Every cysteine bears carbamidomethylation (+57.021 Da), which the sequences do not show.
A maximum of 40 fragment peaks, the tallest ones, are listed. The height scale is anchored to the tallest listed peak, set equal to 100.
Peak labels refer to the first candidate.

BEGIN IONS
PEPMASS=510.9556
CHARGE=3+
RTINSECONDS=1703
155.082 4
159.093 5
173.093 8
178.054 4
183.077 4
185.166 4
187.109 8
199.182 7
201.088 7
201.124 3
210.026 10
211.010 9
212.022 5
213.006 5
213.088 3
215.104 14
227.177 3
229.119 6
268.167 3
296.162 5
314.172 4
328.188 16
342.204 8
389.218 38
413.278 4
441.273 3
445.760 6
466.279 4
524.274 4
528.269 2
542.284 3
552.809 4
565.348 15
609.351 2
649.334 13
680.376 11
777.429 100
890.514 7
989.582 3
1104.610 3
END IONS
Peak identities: 777.43 y(6); 389.22 y(6)++; 328.19 internal-LDV; 565.35 y(4); 215.10 internal-DV; 680.38 y(5); 187.11 internal-DV-CO; 173.09 a(2); 342.20 internal-LLD; 890.51 y(7); 201.09 b(2); 199.18 internal-LL-CO; 229.12 internal-LD; 445.76 y(7)++; 296.16 b(3)-H2O; 524.27 b(5)-H2O; 183.08 b(2)-H2O; 552.81 y(9)++; 314.17 b(3); 466.28 y(3); 213.09 internal-PD; 1104.61 y(9); 201.12 internal-LD-CO; 441.27 internal-LLDV; 227.18 internal-LL; 989.58 y(8); 542.28 b(5); 609.35 y(10)++
Ranking:
1. EALLDVIPDVYRK	0.99
Molecular formula: C70H115N17O21 | Intensity explained: 81% | Bond coverage: 9 of 12 | Protein: ATP synthase subunit delta (atpH, A0A2C9CA50) | Protein positions: 87-99 | Taxon: Kuenenia stuttgartiensis | Order not shown by the fragments: E1-A2, Y11-K13

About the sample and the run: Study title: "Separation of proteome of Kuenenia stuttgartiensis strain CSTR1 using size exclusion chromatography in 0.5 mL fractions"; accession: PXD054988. Sample source (organism): Candidatus Kuenenia stuttgartensis. Proteins were proteolysed with trypsin. Instrument: Orbitrap Fusion (fragmentation by HCD).